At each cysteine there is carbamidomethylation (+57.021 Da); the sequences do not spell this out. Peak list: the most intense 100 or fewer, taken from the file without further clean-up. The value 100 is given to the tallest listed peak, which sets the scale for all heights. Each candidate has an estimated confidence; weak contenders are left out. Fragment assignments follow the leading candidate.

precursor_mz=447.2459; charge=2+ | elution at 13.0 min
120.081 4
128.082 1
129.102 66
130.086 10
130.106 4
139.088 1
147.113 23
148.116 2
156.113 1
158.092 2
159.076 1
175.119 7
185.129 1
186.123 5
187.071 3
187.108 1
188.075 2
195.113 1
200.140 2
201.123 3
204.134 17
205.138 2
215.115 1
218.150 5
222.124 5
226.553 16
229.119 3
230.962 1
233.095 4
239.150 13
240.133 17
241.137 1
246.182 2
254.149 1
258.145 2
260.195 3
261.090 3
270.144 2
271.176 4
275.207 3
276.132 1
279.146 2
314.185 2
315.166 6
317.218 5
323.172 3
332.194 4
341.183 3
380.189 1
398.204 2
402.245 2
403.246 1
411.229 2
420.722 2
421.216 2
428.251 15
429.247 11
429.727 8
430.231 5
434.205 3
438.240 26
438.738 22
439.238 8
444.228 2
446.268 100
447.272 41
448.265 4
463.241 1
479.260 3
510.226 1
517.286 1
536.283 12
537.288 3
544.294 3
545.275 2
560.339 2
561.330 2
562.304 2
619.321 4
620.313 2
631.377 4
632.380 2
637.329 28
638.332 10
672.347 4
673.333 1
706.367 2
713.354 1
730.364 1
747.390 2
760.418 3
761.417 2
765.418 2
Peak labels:
* 147.113 = y1
* 204.134 = y2
* 332.194 = y3
* 479.260 = y4
* 240.133 = y4 2+
* 536.283 = y5
* 637.329 = y6
* 765.418 = y7
* 562.304 = b5
* 747.390 = b7
* 129.102 = y1-H2O
* 130.086 = y1-NH3
* 186.123 = y2-H2O
* 187.108 = y2-NH3
* 314.185 = y3-H2O
* 315.166 = y3-NH3
* 619.321 = y6-H2O
* 620.313 = y6-NH3
* 239.150 = b2-H2O
* 341.183 = b3-NH3
* 398.204 = b4-NH3
* 544.294 = b5-H2O
* 545.275 = b5-NH3
* 672.347 = b6-H2O
* 673.333 = b6-NH3
* 730.364 = b7-NH3
* 438.240 = precursor-H2O 2+
* 159.076 = int TG
* 276.132 = int FQ
* 434.205 = int TGFQ
* 120.081 = Imm-F
* 130.106 = y1-H2O M+1
* 148.116 = y1 M+1
* 205.138 = y2 M+1
* 438.738 = precursor-H2O 2+ M+1
* 439.238 = precursor-H2O 2+ M+2
* 537.288 = y5 M+1
* 638.332 = y6 M+1
Rank 1: QKTGFQGK (99%)
Chemical formula: C39H64N12O12
Calculated monoisotopic mass: 892.4767 Da
Mass error: +0.7 ppm
Intensity explained: 51%
Backbone bonds with an ion: 7 of 7
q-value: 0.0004
From protein: 2-oxoacid:acceptor oxidoreductase, gamma subunit, pyruvate/2-ketoisovalerate family (Ferpe_1203, H9UCP8)
Organism: Fervidobacterium pennivorans
Precursor neutral mass: 892.477 Da
Residues whose order the peaks leave open: none

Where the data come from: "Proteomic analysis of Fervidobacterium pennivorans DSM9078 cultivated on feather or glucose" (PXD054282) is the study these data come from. The sample was prepared from Fervidobacterium pennivorans DSM 9078. Sample conditions: strain: DSM 9078; genome: CP003260. Digestion: trypsin. Acquisition was done on Orbitrap Exploris 480.